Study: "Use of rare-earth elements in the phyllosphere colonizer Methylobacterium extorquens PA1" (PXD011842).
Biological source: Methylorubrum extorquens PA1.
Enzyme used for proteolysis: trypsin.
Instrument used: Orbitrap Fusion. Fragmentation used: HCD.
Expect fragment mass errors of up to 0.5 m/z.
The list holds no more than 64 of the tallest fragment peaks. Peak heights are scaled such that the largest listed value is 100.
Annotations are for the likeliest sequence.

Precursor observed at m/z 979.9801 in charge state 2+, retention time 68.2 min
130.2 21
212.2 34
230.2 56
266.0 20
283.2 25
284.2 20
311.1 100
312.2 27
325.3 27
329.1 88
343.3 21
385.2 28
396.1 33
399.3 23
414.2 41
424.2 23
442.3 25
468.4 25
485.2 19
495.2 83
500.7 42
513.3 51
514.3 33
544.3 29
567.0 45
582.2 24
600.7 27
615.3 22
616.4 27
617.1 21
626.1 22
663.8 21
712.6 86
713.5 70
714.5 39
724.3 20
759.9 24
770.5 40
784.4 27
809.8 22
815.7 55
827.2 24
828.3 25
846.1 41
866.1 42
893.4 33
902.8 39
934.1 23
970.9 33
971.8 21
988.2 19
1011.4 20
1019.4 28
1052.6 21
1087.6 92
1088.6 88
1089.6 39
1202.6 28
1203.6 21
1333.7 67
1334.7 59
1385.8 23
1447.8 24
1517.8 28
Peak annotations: 770.5 [y6]; 1087.6 [y9]; 544.3 [y9^2]; 1202.6 [y10]; 1333.7 [y11]; 1517.8 [y13]; 230.2 [b3]; 329.1 [b4]; 442.3 [b5]; 513.3 [b6]; 130.2 [y1-17]; 616.4 [y5-17]; 212.2 [b3-18]; 424.2 [b5-18]; 970.9 [parent-18^2]; 1203.6 [y10 13C]; 1334.7 [y11 13C]
Candidate sequences: {"GATVIAIMDPYGHEDELK": "99%"}
Formula: C86H135N21O29S
Theoretical neutral mass: 1957.9455 Da
Explained intensity: 31%
Precursor neutral mass: 1957.946 Da
Order taken from the database: G1-T3, P10-G12, H13-K18